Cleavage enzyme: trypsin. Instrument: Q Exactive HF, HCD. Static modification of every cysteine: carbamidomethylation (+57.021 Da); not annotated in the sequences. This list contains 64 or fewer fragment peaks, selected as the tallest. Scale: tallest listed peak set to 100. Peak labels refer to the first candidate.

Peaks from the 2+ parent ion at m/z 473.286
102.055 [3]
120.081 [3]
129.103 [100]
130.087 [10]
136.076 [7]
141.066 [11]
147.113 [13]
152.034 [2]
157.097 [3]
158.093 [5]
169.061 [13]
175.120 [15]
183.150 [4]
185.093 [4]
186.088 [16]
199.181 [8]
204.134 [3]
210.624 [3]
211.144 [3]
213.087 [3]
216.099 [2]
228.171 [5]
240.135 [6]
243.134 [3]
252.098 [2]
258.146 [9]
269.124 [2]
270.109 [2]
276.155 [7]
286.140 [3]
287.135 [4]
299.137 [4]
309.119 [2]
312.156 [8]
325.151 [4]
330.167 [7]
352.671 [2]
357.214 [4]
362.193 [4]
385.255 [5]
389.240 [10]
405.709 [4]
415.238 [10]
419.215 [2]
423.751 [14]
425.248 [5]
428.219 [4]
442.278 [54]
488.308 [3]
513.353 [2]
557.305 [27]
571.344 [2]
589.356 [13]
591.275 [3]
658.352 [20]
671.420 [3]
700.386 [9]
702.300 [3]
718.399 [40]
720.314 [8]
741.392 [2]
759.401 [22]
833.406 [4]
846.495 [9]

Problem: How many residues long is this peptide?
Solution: Number of residues: 8.

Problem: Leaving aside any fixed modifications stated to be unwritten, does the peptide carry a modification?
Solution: Nope.

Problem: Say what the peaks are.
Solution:
* 102.055 = Imm-E
* 129.103 = y1-H2O
* 130.087 = y1-NH3
* 147.113 = y1
* 211.144 = b2-NH3
* 228.171 = b2
* 258.146 = y2-H2O
* 276.155 = y2
* 312.156 = int(ETV-H2O)
* 330.167 = int(ETV)
* 357.214 = b3
* 389.240 = y3
* 415.238 = y7-NH3(2+)
* 423.751 = y7(2+)
* 488.308 = y4
* 571.344 = y5-H2O
* 589.356 = y5
* 700.386 = y6-H2O
* 718.399 = y6
* 846.495 = y7

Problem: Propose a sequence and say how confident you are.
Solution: VKETVLEK, confident

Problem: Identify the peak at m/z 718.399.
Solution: For m/z 718.399, the assignment is y6: the last 6 residues (ETVLEK), charge 1+.

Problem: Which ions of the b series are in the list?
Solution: b2 and b3.

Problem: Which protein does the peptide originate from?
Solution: Phosphoribosylamine--glycine ligase (purD, Q18CW4), residues 245 to 252.